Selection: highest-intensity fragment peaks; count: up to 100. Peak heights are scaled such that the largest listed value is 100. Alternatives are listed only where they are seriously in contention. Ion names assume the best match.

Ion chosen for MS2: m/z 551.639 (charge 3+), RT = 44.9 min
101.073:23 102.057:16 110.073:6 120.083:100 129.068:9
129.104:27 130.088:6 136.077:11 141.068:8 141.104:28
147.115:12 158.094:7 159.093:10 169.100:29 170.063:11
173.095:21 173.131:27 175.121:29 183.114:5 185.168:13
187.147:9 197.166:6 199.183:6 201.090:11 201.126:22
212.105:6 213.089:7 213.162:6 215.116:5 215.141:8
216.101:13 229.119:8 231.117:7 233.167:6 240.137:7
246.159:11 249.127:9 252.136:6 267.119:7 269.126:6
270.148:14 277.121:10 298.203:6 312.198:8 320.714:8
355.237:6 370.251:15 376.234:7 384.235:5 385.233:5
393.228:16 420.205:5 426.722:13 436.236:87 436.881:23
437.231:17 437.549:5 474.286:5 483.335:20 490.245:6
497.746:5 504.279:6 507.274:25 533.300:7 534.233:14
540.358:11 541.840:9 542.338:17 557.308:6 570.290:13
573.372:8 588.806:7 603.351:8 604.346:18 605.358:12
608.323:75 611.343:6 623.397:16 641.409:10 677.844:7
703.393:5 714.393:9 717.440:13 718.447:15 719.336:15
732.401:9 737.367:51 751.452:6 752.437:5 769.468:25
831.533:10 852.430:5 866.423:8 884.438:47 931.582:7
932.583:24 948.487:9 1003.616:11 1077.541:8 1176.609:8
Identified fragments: imm Q 101.073; imm E 102.057; imm F 120.083; y1-NH3 158.094; y1 175.121; b4-H2O²⁺ 233.167; b2-NH3 240.137; y2 246.159; b6-H2O²⁺ 312.198; internal QII 355.237; b3 370.251; b7-H2O²⁺ 376.234; b7²⁺ 385.233; y3 393.228; b4 483.335; y4-NH3 490.245; y8-H2O²⁺ 497.746; y4 507.274; b5 540.358; y5 608.323; b6-H2O 623.397; b6 641.409; y6 737.367; b7-H2O 751.452; b7-NH3 752.437; b7 769.468; y7-H2O 866.423; y7 884.438
Match: KQIIGTQFETNFAR (high, 99%)
Molecular formula: C74H117N21O22
Monoisotopic mass: 1651.8682 Da
Intensity explained: 40%
Cleavages seen: 11 of 13

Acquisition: Cleaved with trypsin. Fragmentation: HCD; instrument: Q Exactive HF-X.